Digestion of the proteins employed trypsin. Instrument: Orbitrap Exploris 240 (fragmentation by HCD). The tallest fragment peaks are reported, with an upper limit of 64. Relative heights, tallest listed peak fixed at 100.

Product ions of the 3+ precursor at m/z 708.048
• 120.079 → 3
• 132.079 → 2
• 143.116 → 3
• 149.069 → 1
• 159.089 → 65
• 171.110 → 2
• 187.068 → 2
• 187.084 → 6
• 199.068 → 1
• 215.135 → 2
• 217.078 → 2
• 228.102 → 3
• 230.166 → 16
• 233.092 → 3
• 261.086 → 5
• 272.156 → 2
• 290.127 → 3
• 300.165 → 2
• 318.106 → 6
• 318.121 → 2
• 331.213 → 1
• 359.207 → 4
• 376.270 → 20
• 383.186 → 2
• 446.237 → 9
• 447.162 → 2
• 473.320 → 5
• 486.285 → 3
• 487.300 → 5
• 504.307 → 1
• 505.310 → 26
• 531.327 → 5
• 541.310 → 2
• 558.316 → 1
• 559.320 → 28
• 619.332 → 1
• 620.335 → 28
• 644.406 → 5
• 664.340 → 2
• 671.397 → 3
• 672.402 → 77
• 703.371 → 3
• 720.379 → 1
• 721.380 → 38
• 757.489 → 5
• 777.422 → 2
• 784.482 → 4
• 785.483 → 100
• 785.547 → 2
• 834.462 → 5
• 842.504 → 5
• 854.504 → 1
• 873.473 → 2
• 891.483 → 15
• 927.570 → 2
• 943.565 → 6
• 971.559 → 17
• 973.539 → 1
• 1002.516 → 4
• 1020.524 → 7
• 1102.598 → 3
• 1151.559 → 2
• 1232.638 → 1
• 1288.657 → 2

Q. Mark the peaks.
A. b5 at 785.483; b4 at 672.402; W immonium at 159.089; y4 at 721.380; b3 at 559.320; y3 at 620.335; y2 at 505.310; y1 at 376.270; b6 at 971.559; whole tag at 230.166; y6 at 891.483; b2 at 446.237; y7 at 1020.524; a6 at 943.565; int(MEG) at 318.106; int(ME) at 261.086; a4 at 644.406; a3 at 531.327; y5 at 834.462; a5 at 757.489; y2-18 at 487.300; b1 at 359.207; y7-18 at 1002.516; int(GL-28) at 143.116; y4-18 at 703.371; int(WM-28) at 290.127; int(ME-28) at 233.092; b7 at 1102.598; y8 at 1151.559; y6-18 at 873.473; int(WME) at 447.162; int(LW) at 300.165; int(TD) at 217.078; b9 at 1288.657; b3-18 at 541.310; int(GLT) at 272.156; int(EG) at 187.068; int(GL) at 171.110; int(LT) at 215.135; int(WM) at 318.121; a1 at 331.213; int(TD-18) at 199.068

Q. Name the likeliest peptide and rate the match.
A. (tmt)-ESLLLWMEGLTDEK(tmt) 99%

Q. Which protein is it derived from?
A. Phosphodiesterase 10A (Pde10a, A0A3B2W3N3), residues 13 to 26.